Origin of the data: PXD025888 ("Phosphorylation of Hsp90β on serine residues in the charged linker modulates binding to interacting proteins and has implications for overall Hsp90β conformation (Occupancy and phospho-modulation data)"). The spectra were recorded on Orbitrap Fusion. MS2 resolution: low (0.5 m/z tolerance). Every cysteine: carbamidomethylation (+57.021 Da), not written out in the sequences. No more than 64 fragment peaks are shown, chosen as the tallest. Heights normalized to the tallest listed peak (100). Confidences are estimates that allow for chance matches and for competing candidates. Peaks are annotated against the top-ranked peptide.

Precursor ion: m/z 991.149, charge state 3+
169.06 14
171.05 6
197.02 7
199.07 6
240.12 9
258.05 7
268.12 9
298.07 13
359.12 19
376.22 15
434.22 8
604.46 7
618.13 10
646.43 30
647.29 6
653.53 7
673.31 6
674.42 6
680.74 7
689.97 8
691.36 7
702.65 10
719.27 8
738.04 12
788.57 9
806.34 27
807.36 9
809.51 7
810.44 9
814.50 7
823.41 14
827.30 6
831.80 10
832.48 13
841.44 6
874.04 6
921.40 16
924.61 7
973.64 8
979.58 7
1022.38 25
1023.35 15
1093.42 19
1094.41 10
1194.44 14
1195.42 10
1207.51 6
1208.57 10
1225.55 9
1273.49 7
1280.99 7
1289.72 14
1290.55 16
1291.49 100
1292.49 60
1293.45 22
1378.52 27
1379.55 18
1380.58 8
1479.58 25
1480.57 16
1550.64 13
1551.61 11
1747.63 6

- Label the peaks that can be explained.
  359.12 y(3)+, 618.13 y(6)+, 719.27 y(7)+, 806.34 y(8)+, 921.40 y(9)+, 1022.38 y(10)+, 1093.42 y(11)+, 1194.44 y(12)+, 1291.49 y(13)+, 646.43 y(13)++, 1378.52 y(14)+, 689.97 y(14)++, 1479.58 y(15)+, 1550.64 y(16)+, 874.04 y(18)++, 1289.72 y(26)++, 258.05 b(2)+, 691.36 b(6)+, 1225.55 b(11)+, 841.44 b(16)++, 814.50 b(24)+++, 1273.49 y(13)-H2O+, 680.74 y(14)-H2O++, 240.12 b(2)-H2O+, 376.22 b(3)-H2O+, 673.31 b(6)-H2O+, 674.42 b(6)-NH3+, 809.51 b(7)-H2O+, 810.44 b(7)-NH3+, 1207.51 b(11)-H2O+, 1208.57 b(11)-NH3+, 738.04 b(14)-H2O++, 788.57 b(15)-H2O++, 831.80 b(16)-H2O++, 807.36 y(8)+ M+1, 1023.35 y(10)+ M+1, 1094.41 y(11)+ M+1, 1195.42 y(12)+ M+1, 1292.49 y(13)+ M+1, 1379.55 y(14)+ M+1, 1480.57 y(15)+ M+1, 1551.61 y(16)+ M+1

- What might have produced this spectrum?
  QEK[Label:13C(6)15N(2)]PAEK[Label:13C(6)15N(2)]PAETPVATSPTATDSTSGDSSR[Label:13C(6)15N(4)] [0.99]

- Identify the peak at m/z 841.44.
  Peak at m/z 841.44, assigned b(16)++: the first 16 residues (QEKPAEKPAETPVATS), charge 2+.

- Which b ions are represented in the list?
  b2, b6, b11, b16 and b24.

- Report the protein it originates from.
  UV excision repair protein RAD23 homolog B (RAD23B, P54727), residues 145 to 173.